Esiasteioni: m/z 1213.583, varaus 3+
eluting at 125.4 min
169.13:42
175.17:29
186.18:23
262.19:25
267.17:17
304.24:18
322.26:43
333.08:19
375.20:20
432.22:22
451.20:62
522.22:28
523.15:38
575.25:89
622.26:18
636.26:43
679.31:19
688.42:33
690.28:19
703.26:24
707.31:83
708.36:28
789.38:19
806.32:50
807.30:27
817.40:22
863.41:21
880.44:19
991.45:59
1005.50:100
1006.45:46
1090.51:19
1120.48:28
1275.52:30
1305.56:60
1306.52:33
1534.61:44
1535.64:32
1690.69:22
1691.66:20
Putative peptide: ALHEANAVGQVAGGVPAMC[Carbamidomethyl]DGVTQGQDGMELSLLSR
Confidence: confident
Molecular formula: C150H248N46O53S3
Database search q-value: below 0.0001
Protein's organism: Escherichia coli
Measured neutral mass: 3637.727 Da
Order not shown by the fragments: A1-H3, A12-D20, G21-V22, T23-Q24, G25-Q26, G28-M29, S32-L33
Ions assigned: 175.17 -> y1; 262.19 -> y2; 304.24 -> b3-H2O; 322.26 -> b3; 375.20 -> y3; 432.22 -> b9 2+; 451.20 -> b4; 522.22 -> b5; 575.25 -> y5; 636.26 -> b6; 679.31 -> a7; 688.42 -> y6; 690.28 -> b7-NH3; 707.31 -> b7; 708.36 -> b7 13C; 789.38 -> b8-NH3; 806.32 -> b8; 807.30 -> b8 13C; 817.40 -> y7; 863.41 -> b9; 991.45 -> b10; 1005.50 -> y9; 1006.45 -> y9 13C; 1090.51 -> b11; 1120.48 -> y10; 1275.52 -> b14 or y25 2+; 1305.56 -> y12; 1306.52 -> y12 13C; 1534.61 -> y14; 1535.64 -> y14 13C; 1690.69 -> y16; 1691.66 -> y16 13C

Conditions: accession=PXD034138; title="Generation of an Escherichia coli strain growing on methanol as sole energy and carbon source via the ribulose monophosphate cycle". The origin of the sample is Escherichia coli. Sample details: material: cells. The digesting enzyme was trypsin. MS instrument: Orbitrap Fusion Lumos. MS2 resolution: low (0.5 m/z tolerance).